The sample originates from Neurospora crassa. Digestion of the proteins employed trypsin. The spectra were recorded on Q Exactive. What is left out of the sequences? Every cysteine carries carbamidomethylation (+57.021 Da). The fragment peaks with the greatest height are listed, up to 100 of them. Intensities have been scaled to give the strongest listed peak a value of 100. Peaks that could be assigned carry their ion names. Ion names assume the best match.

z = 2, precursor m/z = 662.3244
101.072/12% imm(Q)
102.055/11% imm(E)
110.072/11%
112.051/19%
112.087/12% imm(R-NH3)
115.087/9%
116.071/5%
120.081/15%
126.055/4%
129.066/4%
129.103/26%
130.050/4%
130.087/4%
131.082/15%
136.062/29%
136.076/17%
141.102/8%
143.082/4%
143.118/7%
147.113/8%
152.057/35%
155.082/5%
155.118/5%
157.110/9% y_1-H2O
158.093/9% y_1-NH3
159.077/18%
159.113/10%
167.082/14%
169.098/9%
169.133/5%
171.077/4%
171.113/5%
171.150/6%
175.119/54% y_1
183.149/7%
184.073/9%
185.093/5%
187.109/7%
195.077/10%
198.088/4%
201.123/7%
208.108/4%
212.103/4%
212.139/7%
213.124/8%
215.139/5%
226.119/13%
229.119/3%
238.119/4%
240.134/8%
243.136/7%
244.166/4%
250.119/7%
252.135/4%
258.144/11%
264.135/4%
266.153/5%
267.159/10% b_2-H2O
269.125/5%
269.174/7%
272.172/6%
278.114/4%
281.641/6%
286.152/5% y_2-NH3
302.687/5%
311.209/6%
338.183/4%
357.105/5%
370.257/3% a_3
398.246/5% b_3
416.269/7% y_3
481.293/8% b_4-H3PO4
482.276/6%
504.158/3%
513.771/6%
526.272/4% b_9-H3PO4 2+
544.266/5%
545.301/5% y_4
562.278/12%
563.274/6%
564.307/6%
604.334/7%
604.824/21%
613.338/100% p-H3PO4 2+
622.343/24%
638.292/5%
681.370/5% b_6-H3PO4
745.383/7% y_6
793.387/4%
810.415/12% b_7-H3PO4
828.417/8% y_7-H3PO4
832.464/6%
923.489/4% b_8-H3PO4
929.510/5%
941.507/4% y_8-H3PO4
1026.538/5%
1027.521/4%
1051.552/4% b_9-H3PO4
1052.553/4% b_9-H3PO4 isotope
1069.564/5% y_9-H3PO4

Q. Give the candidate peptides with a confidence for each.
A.
1. RQLT(ph)AEELQR (0.99)

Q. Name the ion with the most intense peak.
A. That's p-H3PO4 2+ at m/z 613.338, in other words the whole peptide after loss of phosphoric acid.

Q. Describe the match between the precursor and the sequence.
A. Theoretical m/z = 662.3245, thus error = -0.1 ppm.

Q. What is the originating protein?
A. Mitogen activated protein kinase kinase 2 (mek-2, V5ILY0), residues 487 to 496.